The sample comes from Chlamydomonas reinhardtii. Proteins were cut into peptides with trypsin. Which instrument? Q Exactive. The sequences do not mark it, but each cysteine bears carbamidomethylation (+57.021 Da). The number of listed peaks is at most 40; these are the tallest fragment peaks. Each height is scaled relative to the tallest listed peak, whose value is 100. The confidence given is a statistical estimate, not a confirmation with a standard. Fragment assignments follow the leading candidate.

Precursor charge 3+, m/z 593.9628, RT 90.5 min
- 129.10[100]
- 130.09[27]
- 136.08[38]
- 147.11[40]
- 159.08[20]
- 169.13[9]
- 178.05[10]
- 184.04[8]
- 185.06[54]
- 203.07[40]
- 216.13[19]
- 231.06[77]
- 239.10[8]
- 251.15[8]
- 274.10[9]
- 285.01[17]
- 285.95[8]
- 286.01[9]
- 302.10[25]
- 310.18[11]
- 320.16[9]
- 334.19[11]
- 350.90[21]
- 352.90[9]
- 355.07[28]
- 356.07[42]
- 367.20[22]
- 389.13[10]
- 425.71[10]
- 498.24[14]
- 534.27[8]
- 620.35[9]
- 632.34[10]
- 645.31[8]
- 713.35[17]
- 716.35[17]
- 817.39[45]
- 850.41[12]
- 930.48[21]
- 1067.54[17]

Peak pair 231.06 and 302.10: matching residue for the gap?
Gap 71.04: alanine (A), residue mass 71.04.

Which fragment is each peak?
mz,ion
147.11,y1 +K
310.18,y2 +Y
367.20,y3 +G
498.24,y4 +M
645.31,y5 +F
716.35,y6 +A
817.39,y7 +T
930.48,y8 +L
1067.54,y9 +H
534.27,y9^2
632.34,y11^2 +PV
231.06,b2 +DD
302.10,b3 +A
389.13,b4 +S
713.35,b7 +KPV
850.41,b8 +H
425.71,b8^2
129.10,y1-H2O
130.09,y1-NH3
203.07,a2
274.10,a3
159.08,int(AS)
216.13,int(SK)
251.15,int(HL)
320.16,int(TAF)
334.19,int(PVH)
136.08,imm(Y)

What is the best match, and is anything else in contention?
#1 DDASKPVHLTAFMGYK | confident